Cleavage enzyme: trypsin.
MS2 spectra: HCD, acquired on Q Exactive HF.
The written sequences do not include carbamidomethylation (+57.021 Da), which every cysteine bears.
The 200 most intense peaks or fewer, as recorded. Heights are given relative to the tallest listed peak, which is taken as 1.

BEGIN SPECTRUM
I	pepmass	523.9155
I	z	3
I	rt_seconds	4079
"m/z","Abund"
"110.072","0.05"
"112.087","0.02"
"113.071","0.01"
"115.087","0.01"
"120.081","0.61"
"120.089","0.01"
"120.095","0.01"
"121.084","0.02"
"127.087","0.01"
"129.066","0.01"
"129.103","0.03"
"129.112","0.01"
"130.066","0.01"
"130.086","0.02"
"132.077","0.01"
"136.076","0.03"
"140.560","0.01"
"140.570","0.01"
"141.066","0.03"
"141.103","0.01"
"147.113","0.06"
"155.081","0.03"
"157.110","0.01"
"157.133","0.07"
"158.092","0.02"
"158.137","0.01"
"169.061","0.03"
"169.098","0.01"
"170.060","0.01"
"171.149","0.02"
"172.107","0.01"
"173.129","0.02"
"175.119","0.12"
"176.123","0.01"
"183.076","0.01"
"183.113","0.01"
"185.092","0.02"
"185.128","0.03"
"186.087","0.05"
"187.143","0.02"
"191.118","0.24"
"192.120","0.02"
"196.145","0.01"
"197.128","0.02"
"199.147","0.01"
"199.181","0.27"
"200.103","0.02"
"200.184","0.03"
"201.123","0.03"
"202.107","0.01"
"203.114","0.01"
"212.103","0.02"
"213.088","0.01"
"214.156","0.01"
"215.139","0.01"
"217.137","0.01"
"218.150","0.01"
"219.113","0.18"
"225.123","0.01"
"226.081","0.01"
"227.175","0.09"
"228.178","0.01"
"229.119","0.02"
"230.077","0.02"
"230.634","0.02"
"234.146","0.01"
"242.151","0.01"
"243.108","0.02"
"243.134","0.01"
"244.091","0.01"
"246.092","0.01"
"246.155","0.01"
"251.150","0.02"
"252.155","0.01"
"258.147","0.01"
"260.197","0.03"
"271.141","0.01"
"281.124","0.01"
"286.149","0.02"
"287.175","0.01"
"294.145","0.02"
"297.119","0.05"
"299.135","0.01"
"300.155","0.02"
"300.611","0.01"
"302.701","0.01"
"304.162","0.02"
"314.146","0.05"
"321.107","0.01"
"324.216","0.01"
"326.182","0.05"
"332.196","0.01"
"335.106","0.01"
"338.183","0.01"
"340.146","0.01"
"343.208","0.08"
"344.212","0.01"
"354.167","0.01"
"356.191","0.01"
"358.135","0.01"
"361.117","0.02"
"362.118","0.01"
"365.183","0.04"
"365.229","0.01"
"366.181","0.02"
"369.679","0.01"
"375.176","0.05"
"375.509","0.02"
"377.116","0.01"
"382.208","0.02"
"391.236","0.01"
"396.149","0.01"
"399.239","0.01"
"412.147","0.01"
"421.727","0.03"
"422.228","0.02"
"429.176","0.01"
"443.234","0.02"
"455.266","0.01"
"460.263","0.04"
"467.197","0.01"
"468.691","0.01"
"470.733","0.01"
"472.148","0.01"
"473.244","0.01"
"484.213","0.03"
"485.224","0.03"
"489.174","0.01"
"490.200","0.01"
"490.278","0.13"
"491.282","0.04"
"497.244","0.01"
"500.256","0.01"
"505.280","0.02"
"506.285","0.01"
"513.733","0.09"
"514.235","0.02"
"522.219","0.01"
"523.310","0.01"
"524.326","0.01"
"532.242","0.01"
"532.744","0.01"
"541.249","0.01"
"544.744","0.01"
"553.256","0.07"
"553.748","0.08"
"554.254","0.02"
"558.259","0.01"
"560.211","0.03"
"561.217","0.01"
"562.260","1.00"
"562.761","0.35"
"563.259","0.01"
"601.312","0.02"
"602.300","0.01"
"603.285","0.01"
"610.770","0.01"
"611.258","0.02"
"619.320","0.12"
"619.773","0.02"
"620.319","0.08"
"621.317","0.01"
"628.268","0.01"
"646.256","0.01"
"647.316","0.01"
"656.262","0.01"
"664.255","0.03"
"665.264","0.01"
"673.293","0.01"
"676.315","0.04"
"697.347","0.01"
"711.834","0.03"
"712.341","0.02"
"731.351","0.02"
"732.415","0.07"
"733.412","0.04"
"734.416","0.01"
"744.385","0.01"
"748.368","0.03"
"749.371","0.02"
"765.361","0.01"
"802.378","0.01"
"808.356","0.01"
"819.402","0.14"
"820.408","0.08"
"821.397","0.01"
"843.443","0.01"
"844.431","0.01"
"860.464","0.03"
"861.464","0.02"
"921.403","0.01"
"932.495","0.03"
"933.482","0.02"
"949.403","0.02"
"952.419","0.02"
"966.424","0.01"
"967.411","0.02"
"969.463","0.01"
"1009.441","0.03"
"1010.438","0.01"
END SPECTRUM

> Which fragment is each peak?
* 175.119 = y1
* 304.162 = y2
* 460.263 = y3
* 230.634 = y3^2+
* 369.679 = y5^2+
* 485.224 = y8^2+
* 513.733 = y9^2+
* 562.260 = y10^2+
* 619.773 = y11^2+
* 676.315 = y12^2+
* 711.834 = y13^2+
* 219.113 = b2
* 332.196 = b3
* 157.110 = y1-H2O
* 158.092 = y1-NH3
* 286.149 = y2-H2O
* 443.234 = y3-NH3
* 558.259 = y4-NH3
* 808.356 = y6-NH3
* 952.419 = y8-NH3
* 1009.441 = y9-NH3
* 553.256 = y10-H2O^2+
* 553.748 = y10-NH3^2+
* 610.770 = y11-H2O^2+
* 611.258 = y11-NH3^2+
* 191.118 = a2
* 127.087 = PG-CO internal
* 155.081 = PG internal
* 157.133 = AL-CO internal
* 185.092 = DP-CO internal
* 185.128 = AL internal
* 201.123 = LD-CO internal
* 212.103 = PGG internal
* 213.088 = DP internal
* 229.119 = LD internal
* 299.135 = PGGS internal
* 300.155 = ALD internal
* 112.087 = imm R-NH3
* 120.081 = imm F
* 129.112 = imm R
* 136.076 = imm Y
* 121.084 = imm F iso1
* 158.137 = AL-CO internal iso1
* 176.123 = y1 iso1
* 192.120 = a2 iso1
* 514.235 = y9^2+ iso1
* 554.254 = y10-NH3^2+ iso1
* 562.761 = y10^2+ iso1
* 563.259 = y10^2+ iso2
* 712.341 = y13^2+ iso1
* 1010.438 = y9-NH3 iso1

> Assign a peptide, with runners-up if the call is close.
FALDPGGSSYDRER (99%)

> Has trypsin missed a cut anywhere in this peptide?
1 skipped, after R12.

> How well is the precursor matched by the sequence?
Calc. m/z 523.9146, error +1.7 ppm.

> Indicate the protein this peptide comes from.
NADH dehydrogenase [ubiquinone] 1 beta subcomplex subunit 9 (C16A3.5, Q18036, Caenorhabditis elegans), residues 85 to 98.

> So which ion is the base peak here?
Ion: y10^2+. m/z: 562.260. Corresponds to the last 10 residues (PGGSSYDRER), charge 2+.